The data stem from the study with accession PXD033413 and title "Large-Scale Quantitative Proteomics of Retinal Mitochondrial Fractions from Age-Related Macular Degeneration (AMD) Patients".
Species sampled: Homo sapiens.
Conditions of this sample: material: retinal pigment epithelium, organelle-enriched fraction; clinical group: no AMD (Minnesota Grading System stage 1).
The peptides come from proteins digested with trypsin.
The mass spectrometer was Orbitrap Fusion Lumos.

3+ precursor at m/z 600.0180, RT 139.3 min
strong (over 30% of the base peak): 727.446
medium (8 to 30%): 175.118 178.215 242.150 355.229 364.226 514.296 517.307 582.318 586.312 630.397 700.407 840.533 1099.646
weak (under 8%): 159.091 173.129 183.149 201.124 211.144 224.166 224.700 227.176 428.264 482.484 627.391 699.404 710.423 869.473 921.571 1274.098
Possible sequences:
- LSLSNAISTALPLTQLR (confidence 99%)
Molecular formula: C79H140N22O25; Calculated mass: 1797.0360 Da; Mass error: -2.1 ppm; Share of listed intensity explained: 67%; Backbone bonds with an ion: 8 of 16; Species: Homo sapiens; Measured neutral mass: 1797.032 Da
Fragment annotation:
173.129  a2
175.118  y1
183.149  LP-CO internal
201.124  b2
211.144  LP internal
242.150  QL internal
364.226  y6++
517.307  y4
586.312  b6
630.397  y5
699.404  b7
710.423  y6-NH3
727.446  y6
840.533  y7
869.473  b9-H2O
1099.646  y10